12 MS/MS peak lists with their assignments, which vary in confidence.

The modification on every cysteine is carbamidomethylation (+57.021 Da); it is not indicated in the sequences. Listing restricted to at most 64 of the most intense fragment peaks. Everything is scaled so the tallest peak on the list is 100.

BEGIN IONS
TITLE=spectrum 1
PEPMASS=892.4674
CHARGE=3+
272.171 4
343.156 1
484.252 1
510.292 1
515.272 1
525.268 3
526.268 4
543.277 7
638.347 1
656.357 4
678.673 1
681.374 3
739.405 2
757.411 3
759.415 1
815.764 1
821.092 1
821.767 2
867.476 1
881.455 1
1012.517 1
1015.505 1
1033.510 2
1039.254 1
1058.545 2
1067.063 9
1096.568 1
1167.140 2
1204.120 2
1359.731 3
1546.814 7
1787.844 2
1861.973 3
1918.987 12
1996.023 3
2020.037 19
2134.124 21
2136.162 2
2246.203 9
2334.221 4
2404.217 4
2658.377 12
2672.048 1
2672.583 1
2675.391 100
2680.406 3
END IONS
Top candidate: VDQSILTGESVSVIK(hib)HTDPVPDPR
Estimated probability: 35%
Close rivals: another sequence or form (65%)
Fragment annotation: 272.171 (y2), 484.252 (y4), 1033.510 (y9), 1546.814 (y13), 1861.973 (y16), 1918.987 (y17), 2020.037 (y18), 1067.063 (y19²⁺), 2246.203 (y20), 1167.140 (y21²⁺), 343.156 (b3), 543.277 (b5), 656.357 (b6), 757.411 (b7), 1996.023 (b18), 1096.568 (b20²⁺), 2404.217 (b22), 1015.505 (y9-H2O), 1058.545 (y19-NH3²⁺), 525.268 (b5-H2O), 638.347 (b6-H2O), 739.405 (b7-H2O), 2675.391 (parent)

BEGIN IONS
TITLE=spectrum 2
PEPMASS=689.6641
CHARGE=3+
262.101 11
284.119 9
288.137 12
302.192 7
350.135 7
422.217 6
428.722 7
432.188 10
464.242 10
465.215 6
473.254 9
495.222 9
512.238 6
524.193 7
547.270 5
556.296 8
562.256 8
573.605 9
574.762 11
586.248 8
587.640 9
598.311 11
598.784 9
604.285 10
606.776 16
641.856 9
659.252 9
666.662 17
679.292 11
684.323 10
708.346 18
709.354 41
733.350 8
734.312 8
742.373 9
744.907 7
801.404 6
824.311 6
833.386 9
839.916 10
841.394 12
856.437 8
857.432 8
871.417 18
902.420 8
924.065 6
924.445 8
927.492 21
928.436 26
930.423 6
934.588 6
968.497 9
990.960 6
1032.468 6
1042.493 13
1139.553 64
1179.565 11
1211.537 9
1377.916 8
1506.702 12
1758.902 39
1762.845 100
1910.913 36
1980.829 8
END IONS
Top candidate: HMPQK(hib)YGPDAFFNFPGK
Estimated probability: 40%
Close rivals: another sequence or form (60%)
Fragment annotation: 709.354 (y6), 856.437 (y7), 428.722 (y7²⁺), 464.242 (y8²⁺), 1042.493 (y9), 1139.553 (y10), 598.784 (y11²⁺), 708.346 (b5), 871.417 (b6), 928.436 (b7), 1211.537 (b10), 1179.565 (y11-NH3), 562.256 (b9-NH3²⁺)

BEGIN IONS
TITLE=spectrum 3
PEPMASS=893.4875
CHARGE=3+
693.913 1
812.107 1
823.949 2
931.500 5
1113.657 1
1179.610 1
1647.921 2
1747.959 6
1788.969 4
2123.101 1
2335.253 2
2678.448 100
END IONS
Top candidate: MIVIVLGHHLGK(hib)DFTPAAQAAFQK
Estimated probability: 40%
Close rivals: another sequence or form (60%)
Fragment annotation: 931.500 (y9), 1179.610 (y11), 2123.101 (y19), 2335.253 (y21), 812.107 (y22³⁺), 1113.657 (b10), 823.949 (b14²⁺), 1747.959 (b15), 2678.448 (parent)

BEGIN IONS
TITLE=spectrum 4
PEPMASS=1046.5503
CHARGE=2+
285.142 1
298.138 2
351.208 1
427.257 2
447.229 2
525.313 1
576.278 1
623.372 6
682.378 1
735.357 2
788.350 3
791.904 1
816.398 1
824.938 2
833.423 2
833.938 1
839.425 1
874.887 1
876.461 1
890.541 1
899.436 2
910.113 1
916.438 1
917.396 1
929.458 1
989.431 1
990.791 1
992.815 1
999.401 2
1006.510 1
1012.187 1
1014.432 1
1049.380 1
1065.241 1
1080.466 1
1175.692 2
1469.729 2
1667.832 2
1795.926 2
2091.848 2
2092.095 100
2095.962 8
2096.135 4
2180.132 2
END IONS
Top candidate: LLAEPVPGIK(hib)AEPDESNAR
Estimated probability: 40%
Close rivals: another sequence or form (60%)
Fragment annotation: 447.229 (y4), 576.278 (y5), 788.350 (y7), 917.396 (y8), 1469.729 (y13), 735.357 (y13²⁺), 833.423 (y15²⁺), 427.257 (b4), 623.372 (b6), 890.541 (b9), 1175.692 (b11), 2092.095 (parent)

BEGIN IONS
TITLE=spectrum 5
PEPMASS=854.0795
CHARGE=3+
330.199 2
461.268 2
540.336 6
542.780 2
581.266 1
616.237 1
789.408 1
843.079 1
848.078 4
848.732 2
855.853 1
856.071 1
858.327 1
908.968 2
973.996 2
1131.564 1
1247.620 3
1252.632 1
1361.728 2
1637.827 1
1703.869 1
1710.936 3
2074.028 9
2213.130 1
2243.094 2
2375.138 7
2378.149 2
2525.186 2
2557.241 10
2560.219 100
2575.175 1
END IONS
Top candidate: GQDWEQNQK(hib)IYNCHVLLNSK
Estimated probability: 40%
Close rivals: another sequence or form (60%)
Fragment annotation: 461.268 (y4), 542.780 (y9²⁺), 1247.620 (y10), 908.968 (y14²⁺), 2074.028 (y16), 2375.138 (y18), 616.237 (b5), 858.327 (b7), 2243.094 (y17-NH3), 848.078 (parent-H2O³⁺), 2560.219 (parent)

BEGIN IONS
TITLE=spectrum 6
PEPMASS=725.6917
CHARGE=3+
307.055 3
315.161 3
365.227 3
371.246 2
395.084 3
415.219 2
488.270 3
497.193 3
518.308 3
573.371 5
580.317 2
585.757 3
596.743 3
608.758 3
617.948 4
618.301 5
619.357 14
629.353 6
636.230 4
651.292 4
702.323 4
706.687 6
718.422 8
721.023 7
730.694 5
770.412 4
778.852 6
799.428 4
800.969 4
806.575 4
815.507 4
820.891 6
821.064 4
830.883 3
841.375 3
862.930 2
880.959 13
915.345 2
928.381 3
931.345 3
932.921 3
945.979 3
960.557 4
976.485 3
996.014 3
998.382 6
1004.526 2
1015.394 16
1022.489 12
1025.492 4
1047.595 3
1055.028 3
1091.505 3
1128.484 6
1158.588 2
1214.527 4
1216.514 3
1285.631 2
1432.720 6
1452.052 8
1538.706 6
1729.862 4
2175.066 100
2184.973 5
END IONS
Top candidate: FHMYEGYSLSK(glut)VTFPVR
Estimated probability: 90%
Calculated mass: 2174.0507 Da
Fragment annotation: 371.246 (y3), 518.308 (y4), 619.357 (y5), 718.422 (y6), 960.557 (y7), 1047.595 (y8), 945.979 (y15²⁺), 928.381 (b7), 1015.394 (b8), 1128.484 (b9), 778.852 (b12²⁺), 1538.706 (b12-H2O), 2175.066 (parent)

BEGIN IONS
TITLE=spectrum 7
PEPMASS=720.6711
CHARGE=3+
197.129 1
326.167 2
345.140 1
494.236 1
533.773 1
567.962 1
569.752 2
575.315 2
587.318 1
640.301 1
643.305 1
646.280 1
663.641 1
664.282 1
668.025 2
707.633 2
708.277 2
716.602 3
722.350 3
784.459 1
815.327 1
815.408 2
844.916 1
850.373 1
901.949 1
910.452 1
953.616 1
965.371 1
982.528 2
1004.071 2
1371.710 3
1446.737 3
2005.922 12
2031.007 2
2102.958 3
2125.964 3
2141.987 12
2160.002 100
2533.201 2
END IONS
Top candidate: GPSTESGFYHDFFLGK(hib)ER
Estimated probability: 35%
Close rivals: another sequence or form (65%)
Fragment annotation: 575.315 (y4), 982.528 (y7), 844.916 (y13²⁺), 640.301 (y15³⁺), 2005.922 (y16), 2102.958 (y17), 2160.002 (parent)

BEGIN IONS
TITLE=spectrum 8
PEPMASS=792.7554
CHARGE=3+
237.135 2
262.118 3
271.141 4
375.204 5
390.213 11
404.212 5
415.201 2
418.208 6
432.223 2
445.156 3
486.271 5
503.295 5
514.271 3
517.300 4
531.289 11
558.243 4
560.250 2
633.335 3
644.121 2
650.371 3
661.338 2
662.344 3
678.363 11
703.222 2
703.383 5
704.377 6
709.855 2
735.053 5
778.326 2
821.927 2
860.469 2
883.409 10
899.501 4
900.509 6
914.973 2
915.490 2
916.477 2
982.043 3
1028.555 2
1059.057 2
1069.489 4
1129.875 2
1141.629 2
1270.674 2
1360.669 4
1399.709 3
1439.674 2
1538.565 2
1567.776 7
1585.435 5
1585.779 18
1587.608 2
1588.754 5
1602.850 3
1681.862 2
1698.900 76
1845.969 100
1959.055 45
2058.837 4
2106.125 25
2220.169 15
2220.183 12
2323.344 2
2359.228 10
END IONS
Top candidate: GVNFLFPIQAKTFHHVYSGK(hib)
Estimated probability: 25%
Close rivals: GVNFLFPIQAK(hib)TFHHVYSGK (10%); another sequence or form (65%)
Too few site-determining ions to place the modification firmly.
Fragment annotation under the best match: 1698.900 (y14), 1845.969 (y15), 1959.055 (y16), 2106.125 (y17), 2220.169 (y18), 271.141 (b3), 418.208 (b4), 531.289 (b5), 678.363 (b6), 1681.862 (y14-NH3), 914.973 (y15-NH3²⁺), 514.271 (b5-NH3), 661.338 (b6-NH3), 860.469 (b15-H2O²⁺), 390.213 (a4), 503.295 (a5), 650.371 (a6), 237.135 (HV internal), 262.118 (NF internal), 375.204 (NFL internal), 486.271 (FPIQ internal)

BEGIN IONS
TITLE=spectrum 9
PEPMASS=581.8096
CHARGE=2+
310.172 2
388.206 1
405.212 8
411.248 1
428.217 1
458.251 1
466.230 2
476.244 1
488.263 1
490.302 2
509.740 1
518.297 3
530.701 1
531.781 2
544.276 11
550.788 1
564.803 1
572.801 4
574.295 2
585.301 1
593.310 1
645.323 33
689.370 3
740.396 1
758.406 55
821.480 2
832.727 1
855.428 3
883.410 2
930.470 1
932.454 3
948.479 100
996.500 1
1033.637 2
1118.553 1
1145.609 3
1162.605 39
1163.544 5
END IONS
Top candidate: TLW(kyn)ITSFYK
Estimated probability: 90%
Calculated mass: 1161.6070 Da
Protein: Amino acid transporter heavy chain SLC3A1 (Slc3a1, Q91WV7)
Fragment annotation: 310.172 (y2), 544.276 (y4), 645.323 (y5), 758.406 (y6), 948.479 (y7), 405.212 (b3), 518.297 (b4), 740.396 (y6-H2O), 930.470 (y7-H2O), 466.230 (y7-NH3²⁺), 490.302 (a4), 572.801 (parent-H2O²⁺), 1162.605 (parent)

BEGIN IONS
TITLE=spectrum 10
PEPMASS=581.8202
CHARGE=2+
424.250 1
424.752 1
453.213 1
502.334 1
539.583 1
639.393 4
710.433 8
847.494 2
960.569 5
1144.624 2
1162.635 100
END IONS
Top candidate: SDLHAHK(hib)LR
Estimated probability: 90%
Calculated mass: 1161.6255 Da
Fragment annotation: 502.334 (y3), 639.393 (y4), 710.433 (y5), 847.494 (y6), 424.250 (y6²⁺), 960.569 (y7), 453.213 (b4), 1162.635 (parent)

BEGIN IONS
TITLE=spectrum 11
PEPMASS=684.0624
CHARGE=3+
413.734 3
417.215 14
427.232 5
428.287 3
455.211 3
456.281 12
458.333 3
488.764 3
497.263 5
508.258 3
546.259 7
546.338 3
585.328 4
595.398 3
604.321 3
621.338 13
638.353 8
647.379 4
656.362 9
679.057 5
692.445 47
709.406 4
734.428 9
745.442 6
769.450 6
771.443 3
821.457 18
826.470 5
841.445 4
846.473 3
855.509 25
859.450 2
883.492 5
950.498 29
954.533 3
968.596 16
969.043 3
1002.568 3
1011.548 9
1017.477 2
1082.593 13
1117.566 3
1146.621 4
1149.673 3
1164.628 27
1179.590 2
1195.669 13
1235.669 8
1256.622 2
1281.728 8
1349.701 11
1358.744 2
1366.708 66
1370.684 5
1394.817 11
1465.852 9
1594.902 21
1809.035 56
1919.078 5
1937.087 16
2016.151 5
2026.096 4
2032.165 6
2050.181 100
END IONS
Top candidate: no peptide assigned

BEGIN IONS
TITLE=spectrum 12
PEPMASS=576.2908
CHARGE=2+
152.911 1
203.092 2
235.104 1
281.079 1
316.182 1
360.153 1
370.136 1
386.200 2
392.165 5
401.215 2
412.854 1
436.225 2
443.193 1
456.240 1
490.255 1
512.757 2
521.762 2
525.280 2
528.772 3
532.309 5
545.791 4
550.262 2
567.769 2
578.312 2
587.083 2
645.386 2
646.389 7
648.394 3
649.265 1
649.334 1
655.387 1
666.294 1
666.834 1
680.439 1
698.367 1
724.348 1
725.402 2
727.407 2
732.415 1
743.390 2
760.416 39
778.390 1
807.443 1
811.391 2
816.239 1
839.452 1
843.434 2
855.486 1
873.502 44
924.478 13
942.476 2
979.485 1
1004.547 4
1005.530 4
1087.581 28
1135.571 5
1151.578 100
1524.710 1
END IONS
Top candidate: M(ox)MLDLNKAK(lac)
Estimated probability: 50%
Close rivals: M(ox)MLDLNK(lac)AK (25%); another sequence or form (25%)
Too few site-determining ions to place the modification firmly.
Fragment annotation under the best match: 532.309 (y4), 645.386 (y5), 760.416 (y6), 873.502 (y7), 1004.547 (y8), 392.165 (b3), 743.390 (y6-NH3), 855.486 (y7-H2O), 443.193 (b4-CH4SO), 1151.578 (parent)

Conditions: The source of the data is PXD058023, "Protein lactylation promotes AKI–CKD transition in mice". The sample was sourced from Mus musculus. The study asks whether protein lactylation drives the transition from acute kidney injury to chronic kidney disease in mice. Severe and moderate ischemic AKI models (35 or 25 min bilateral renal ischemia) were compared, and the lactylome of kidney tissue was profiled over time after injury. enzyme=trypsin. Instrument used: timsTOF Pro. Note that fragments of known charge are reported as if singly charged.